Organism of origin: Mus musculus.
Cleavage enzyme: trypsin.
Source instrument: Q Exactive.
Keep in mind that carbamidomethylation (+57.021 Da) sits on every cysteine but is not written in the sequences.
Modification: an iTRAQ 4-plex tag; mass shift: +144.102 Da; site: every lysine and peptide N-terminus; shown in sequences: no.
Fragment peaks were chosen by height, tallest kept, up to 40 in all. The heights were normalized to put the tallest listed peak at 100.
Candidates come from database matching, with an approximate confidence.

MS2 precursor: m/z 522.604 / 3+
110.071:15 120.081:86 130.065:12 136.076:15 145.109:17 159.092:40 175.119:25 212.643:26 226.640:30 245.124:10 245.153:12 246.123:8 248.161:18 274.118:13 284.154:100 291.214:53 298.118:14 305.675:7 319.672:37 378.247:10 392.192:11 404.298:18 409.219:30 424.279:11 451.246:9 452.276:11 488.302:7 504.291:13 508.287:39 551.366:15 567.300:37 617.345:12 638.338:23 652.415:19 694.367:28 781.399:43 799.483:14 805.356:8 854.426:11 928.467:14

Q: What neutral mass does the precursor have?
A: Taking the proton mass 1.00728 off the m/z and then multiplying by 3 gives 1564.790 Da.

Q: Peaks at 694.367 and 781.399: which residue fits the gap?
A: The interval measures 87.032 and matches serine (S), residue mass 87.032.

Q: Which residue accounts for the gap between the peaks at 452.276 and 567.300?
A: A residue mass of 115.027, that of asparagine (N) with deamidation, matches the observed gap of 115.024.

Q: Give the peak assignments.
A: y1 +R (175.119), y3 +FS (409.219), y4 +V (508.287), y5 +W (694.367), y6 +S (781.399), y7 +F (928.467), b3 +LGH (452.276), b3^2 (226.640), b4 +N[+0.9840] (567.300), b4^2 (284.154), b5 +A (638.338), b5^2 (319.672), y2-NH3 (245.124), y3-NH3 (392.192), b7-H2O (854.426), a3 (424.279), internal SW-CO (246.123), internal SW (274.118), imm(H) (110.071), imm(F) (120.081), imm(W) (159.092), intact tag (145.109)

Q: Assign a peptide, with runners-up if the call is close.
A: LGHN[+0.9840]AFSWVFSR
Match confidence: very high

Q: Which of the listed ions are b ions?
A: b3, b4 and b5.